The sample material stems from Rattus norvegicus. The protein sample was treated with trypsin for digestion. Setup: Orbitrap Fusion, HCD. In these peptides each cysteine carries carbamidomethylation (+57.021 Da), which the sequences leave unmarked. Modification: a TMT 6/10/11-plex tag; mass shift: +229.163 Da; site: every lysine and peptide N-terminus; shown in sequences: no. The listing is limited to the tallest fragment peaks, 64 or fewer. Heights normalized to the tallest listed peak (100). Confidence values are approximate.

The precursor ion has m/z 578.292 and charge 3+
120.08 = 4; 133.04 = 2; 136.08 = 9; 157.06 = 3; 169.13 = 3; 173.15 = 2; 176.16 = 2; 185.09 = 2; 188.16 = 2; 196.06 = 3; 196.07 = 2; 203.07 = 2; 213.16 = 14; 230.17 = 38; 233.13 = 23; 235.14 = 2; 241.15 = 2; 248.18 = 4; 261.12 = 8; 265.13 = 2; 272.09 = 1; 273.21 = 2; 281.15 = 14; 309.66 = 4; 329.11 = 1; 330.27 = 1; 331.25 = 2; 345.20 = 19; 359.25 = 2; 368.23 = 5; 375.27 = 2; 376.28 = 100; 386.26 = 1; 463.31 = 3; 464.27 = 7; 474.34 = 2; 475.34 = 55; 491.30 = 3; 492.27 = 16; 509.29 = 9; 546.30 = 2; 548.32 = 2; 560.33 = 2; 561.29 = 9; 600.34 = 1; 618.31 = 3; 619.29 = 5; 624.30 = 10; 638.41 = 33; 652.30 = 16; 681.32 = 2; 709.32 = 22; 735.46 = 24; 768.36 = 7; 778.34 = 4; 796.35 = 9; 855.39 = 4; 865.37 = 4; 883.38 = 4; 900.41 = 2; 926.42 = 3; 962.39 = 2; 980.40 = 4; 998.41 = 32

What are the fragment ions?
- imm F, 120.08
- imm C(cam), 133.04
- imm Y, 136.08
- int. SD, 203.07
- whole tag, 230.17
- int. PY-CO, 233.13
- int. PY, 261.12
- b1, 345.20
- y1-NH3, 359.25
- y4 2+, 368.23
- y1, 376.28
- a2, 464.27
- y2, 475.34
- b2, 492.27
- a3, 624.30
- y3, 638.41
- b3, 652.30
- a4, 681.32
- b4, 709.32
- y4, 735.46
- a5, 768.36
- b5-H2O, 778.34
- b5, 796.35
- a6, 855.39
- b6-H2O, 865.37
- b6, 883.38
- b7-H2O, 980.40
- b7, 998.41

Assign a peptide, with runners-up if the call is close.
1) DFCGSSDPYVK [high, 99%]

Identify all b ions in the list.
b1, b2, b3, b4, b5, b6 and b7.

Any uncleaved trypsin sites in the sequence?
None present.

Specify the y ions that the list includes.
y1, y2, y3 and y4.